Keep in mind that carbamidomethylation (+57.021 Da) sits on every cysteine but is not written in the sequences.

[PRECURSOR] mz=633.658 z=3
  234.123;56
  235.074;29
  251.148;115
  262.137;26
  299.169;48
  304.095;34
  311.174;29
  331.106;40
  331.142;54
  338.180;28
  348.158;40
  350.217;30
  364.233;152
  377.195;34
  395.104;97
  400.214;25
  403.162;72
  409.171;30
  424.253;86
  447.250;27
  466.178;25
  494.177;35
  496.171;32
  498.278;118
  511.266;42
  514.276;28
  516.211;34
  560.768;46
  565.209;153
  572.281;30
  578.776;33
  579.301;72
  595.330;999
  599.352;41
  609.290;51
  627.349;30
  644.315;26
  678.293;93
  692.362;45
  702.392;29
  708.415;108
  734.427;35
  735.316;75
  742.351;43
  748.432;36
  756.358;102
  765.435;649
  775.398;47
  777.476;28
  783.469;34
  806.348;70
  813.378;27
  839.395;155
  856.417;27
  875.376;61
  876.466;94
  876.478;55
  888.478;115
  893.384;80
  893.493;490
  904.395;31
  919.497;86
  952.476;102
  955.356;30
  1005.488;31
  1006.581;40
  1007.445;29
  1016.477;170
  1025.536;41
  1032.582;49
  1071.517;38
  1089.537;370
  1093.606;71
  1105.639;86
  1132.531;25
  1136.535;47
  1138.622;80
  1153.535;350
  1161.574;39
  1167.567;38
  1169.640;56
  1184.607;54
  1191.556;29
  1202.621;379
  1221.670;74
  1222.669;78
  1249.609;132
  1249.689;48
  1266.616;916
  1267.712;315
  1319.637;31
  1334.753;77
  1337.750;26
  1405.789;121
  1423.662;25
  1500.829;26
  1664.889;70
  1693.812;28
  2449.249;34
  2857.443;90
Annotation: y5 595.330, y7 765.435, y8 893.493, b5 565.209, y14 1405.789, y4 498.278, y6 708.415, b3 395.104, y8-NH3 876.466, b6 678.293, b9 893.384, y12 isotope 1222.669, y13 1334.753, b7 735.316, y12 1221.670, y10 1093.606, y16 1664.889, b8 806.348, b9-H2O 875.376, int CVA 331.142, int IQG 299.169, b8-CH4SO 742.351, b3-CH4SO 331.106, y9 1006.581, b4 494.177, b12 1191.556, b2 235.074, y8^2 447.250, a4 466.178
Plausible peptides:
  SM[Oxidation]CVALGASIQGLPSHVR (0.99)
PTMs: oxidation on M2 | Chemical formula: C79H135N25O25S2 | Calculated monoisotopic mass: 1897.9502 Da | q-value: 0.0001 | From protein: Perilipin-3 (Plin3, Q9DBG5) | Position in protein: 343-360 | Organism: Mus musculus | Cleavage: one end was not made by the enzyme

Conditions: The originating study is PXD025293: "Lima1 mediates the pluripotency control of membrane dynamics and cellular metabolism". The origin of the sample is Mus musculus. Conditions of this sample: treatment: proximity-dependent biotinylation of Lima1 interactors; extract: anti-biotin antibody enrichment of biotinylated peptides. Digestion of the proteins employed trypsin. MS/MS acquired on timsTOF Pro. Processing: isotope clusters collapsed and converted to charge 1; other peaks left as measured.